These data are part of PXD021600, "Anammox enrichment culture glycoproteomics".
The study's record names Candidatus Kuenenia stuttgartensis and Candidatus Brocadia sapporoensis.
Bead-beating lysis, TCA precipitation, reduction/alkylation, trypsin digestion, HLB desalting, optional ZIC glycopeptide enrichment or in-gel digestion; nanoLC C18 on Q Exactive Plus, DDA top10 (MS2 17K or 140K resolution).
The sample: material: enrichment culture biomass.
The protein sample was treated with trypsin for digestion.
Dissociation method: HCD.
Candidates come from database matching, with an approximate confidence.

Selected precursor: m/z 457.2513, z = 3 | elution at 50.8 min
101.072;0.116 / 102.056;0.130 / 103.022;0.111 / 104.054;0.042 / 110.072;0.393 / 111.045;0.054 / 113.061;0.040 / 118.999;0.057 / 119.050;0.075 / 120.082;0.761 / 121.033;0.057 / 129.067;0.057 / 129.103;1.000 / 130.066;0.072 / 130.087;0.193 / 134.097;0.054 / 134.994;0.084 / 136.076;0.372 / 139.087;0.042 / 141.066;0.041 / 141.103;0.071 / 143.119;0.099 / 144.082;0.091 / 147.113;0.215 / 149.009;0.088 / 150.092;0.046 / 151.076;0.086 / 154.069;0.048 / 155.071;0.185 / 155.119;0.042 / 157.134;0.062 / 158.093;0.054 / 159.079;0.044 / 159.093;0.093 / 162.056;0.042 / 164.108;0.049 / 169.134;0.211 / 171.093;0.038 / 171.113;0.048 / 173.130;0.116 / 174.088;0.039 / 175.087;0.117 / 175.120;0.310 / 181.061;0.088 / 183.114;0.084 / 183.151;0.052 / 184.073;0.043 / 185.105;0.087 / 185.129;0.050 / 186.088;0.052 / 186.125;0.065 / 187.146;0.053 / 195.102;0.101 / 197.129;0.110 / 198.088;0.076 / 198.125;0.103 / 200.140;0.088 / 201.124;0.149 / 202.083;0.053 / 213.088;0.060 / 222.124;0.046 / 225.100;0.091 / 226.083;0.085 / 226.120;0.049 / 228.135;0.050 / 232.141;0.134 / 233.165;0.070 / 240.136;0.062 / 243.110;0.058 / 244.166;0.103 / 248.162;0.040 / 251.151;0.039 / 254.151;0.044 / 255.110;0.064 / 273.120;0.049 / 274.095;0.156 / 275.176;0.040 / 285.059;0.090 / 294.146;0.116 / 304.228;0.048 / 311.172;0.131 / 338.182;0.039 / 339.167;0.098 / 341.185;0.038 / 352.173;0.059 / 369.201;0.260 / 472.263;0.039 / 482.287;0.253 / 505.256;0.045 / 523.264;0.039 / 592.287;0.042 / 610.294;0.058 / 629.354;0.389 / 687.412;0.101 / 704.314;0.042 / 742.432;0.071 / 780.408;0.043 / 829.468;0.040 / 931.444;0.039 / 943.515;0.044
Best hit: QNIANSLFIHGR (0.99)
Modifications: none; Chemical formula: C60H96N20O17; Mass error: +4.3 ppm; Explained intensity: 33%; Protein match: 50S ribosomal protein L17 (rplQ, Q1Q167); Protein positions: 22-33; Organism: Kuenenia stuttgartiensis; Residues whose order the peaks leave open: Q1-N2, I3-A4, S6-L7
Ions assigned:
  101.072 a1
  110.072 imm. H
  120.082 imm. F
  158.093 y1-NH3
  175.120 y1
  185.105 y3^2+
  225.100 b2-H2O
  226.083 b2-NH3
  232.141 y2
  243.110 b2
  255.110 internal-ANS-H2O
  273.120 internal-ANS
  338.182 b3-H2O
  339.167 b3-NH3
  352.173 y3-NH3
  369.201 y3
  472.263 y8^2+
  482.287 y4
  523.264 b5-H2O
  610.294 b6-H2O
  629.354 y5
  829.468 y7
  943.515 y8